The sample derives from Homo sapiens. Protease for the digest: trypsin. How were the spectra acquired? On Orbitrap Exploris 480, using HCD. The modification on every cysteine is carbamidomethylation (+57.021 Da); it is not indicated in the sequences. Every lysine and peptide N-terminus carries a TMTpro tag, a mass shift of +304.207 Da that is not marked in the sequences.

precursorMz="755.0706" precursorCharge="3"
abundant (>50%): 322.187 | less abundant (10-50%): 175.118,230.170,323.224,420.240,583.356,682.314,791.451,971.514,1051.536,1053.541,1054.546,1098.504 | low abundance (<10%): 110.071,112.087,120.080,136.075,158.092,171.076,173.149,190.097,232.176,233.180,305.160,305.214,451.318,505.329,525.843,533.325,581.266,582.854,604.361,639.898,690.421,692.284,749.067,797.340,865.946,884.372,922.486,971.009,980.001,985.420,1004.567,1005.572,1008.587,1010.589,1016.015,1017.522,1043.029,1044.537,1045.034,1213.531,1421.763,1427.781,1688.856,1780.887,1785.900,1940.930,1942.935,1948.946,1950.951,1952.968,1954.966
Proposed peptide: unidentified
Precursor neutral mass: 2262.190 Da